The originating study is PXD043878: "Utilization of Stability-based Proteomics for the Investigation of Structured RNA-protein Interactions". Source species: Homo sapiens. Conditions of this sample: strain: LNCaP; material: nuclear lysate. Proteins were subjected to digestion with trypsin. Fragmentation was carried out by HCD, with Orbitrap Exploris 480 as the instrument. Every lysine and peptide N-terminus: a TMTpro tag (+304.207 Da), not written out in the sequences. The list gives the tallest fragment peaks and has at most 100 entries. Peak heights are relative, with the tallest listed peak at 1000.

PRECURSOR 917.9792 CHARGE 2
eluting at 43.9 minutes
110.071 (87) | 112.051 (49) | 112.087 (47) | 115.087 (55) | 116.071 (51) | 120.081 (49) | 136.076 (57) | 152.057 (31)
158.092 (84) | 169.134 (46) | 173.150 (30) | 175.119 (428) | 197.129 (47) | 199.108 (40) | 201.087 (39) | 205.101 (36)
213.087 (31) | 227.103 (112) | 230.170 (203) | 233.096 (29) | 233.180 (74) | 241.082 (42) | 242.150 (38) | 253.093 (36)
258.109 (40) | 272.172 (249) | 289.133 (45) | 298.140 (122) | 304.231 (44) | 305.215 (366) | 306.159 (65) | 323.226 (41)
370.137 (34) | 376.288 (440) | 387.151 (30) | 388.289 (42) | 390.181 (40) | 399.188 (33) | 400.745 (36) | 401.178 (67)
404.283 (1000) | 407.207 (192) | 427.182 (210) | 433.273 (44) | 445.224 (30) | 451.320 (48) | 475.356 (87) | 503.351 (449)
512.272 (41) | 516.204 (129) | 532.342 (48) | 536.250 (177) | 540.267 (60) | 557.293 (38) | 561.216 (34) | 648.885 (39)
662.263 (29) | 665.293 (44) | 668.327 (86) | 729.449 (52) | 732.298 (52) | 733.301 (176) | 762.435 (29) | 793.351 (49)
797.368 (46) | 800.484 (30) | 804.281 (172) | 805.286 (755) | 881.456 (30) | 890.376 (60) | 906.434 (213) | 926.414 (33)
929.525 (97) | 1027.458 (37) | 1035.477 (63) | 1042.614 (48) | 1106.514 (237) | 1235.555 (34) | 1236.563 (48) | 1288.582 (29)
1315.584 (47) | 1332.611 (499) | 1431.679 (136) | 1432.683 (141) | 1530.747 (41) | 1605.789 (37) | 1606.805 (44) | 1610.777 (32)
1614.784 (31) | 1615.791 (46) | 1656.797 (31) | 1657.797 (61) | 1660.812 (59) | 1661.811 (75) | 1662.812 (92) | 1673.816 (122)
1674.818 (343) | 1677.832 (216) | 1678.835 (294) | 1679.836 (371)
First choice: VVPEAELQEETMR (99%)
Modifications: only the fixed ones; Formula: C72[13C]7H132N18[15N]2O27S; Explained intensity: 54%; From protein: Enoyl-CoA hydratase domain-containing protein 3, mitochondrial (ECHDC3, Q96DC8); Protein's organism: Homo sapiens; Precursor neutral mass: 1833.944 Da; Order taken from the database: none
Peak labels: 112.09 -> imm R-NH3, 158.09 -> y1-NH3, 169.13 -> int(VP-CO), 175.12 -> y1, 197.13 -> int(VP), 199.11 -> int(PE-CO), 201.09 -> int(EA), 205.10 -> int(TM-CO), 227.10 -> int(PE), 233.10 -> int(TM), 242.15 -> int(LQ), 258.11 -> int(QE), 289.13 -> y2-NH3, 298.14 -> int(PEA), 305.22 -> intact tag, 306.16 -> y2, 376.29 -> a1, 387.15 -> int(QEE), 390.18 -> y3-NH3, 404.28 -> b1, 407.21 -> y3, 427.18 -> int(PEAE), 475.36 -> a2, 503.35 -> b2, 536.25 -> y4, 540.27 -> int(PEAEL), 665.29 -> y5, 668.33 -> int(PEAELQ), 729.45 -> b4, 793.35 -> y6, 800.48 -> b5, 906.43 -> y7, 929.53 -> b6, 1035.48 -> y8, 1042.61 -> b7, 1106.51 -> y9, 1235.56 -> y10, 1236.56 -> y10 M+1, 1315.58 -> y11-NH3, 1332.61 -> y11, 1431.68 -> y12, 1432.68 -> y12 M+1